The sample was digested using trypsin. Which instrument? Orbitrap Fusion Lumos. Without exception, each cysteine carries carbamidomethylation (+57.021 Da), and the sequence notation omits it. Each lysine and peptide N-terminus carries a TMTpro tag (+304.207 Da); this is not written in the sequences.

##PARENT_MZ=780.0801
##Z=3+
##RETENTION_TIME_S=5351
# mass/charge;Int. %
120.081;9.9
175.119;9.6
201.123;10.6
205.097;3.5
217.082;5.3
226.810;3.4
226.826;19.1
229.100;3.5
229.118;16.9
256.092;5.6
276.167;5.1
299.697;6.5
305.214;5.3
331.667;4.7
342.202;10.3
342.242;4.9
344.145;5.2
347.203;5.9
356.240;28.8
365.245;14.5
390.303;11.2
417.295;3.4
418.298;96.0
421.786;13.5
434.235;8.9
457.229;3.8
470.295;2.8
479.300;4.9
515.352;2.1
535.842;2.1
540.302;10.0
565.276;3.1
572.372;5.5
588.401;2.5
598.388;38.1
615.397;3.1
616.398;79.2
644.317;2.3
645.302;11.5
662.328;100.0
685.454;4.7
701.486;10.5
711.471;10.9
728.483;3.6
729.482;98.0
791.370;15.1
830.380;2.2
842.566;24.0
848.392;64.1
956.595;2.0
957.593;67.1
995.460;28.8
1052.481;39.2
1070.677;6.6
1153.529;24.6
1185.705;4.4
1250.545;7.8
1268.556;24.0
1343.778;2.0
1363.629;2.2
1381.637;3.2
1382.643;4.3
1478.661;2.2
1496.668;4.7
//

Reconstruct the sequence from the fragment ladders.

The precursor, m/z 780.0801 with charge state 3+, has neutral mass 2337.218 Da.

Starting from water plus a proton (19.018), the y series reads from the C-terminus:
y1 175.119: +156.101 = R
y2 276.167: +101.048 = T
y3 347.203: +71.036 = A
y4 434.235: +87.032 = S
y5 565.276: +131.041 = M
y6 662.328: +97.052 = P
y7 791.370: +129.042 = E
y8 848.392: +57.022 = G
y9 995.460: +147.068 = F
y10 1052.481: +57.021 = G
y11 1153.529: +101.048 = T
y12 1268.556: +115.027 = D
y13 1381.637: +113.081 = L/I
y14 1496.668: +115.031 = D
Going from the last y ion to the whole peptide (MH+): 841.56 = an open gap

b series, reading in from the N-terminus, initial value a proton (1.007):
b1 418.298: +417.291 = L/I with the terminal +304.21
b2 515.352: +97.054 = P
b3 616.398: +101.046 = T
b4 729.482: +113.084 = L/I
b5 842.566: +113.084 = L/I
b6 957.593: +115.027 = D
b7 1070.677: +113.084 = L/I
b8 1185.705: +115.028 = D
b10 1343.778: +158.073 = a mass that would fit A + S, or G + T

With a calculated mass of 2337.221 Da, LPTIIDIDTGFGEPMSATR is the matched peptide. Telling L from I takes more than these masses.

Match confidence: 0.99
Assigned peaks: 175.119 (y1); 276.167 (y2); 347.203 (y3); 434.235 (y4); 565.276 (y5); 662.328 (y6); 331.667 (y6^2); 791.370 (y7); 848.392 (y8); 995.460 (y9); 1052.481 (y10); 1153.529 (y11); 1268.556 (y12); 1381.637 (y13); 1496.668 (y14); 418.298 (b1); 515.352 (b2); 616.398 (b3); 729.482 (b4); 842.566 (b5); 957.593 (b6); 1070.677 (b7); 1185.705 (b8); 1343.778 (b10); 644.317 (y6-H2O); 645.302 (y6-NH3); 830.380 (y8-H2O); 1250.545 (y12-H2O); 1363.629 (y13-H2O); 1478.661 (y14-H2O); 598.388 (b3-H2O); 711.471 (b4-H2O); 390.303 (a1); 588.401 (a3); 701.486 (a4); 201.123 (int(ID-CO)); 205.097 (int(GF)); 217.082 (int(DT)); 229.100 (int(PM)); 229.118 (int(ID)); 342.202 (int(IID)); 344.145 (int(DID)); 457.229 (int(IDID)); 540.302 (int(PTIID)); 120.081 (F immonium); 305.214 (whole tag); 1382.643 (y13 isotope)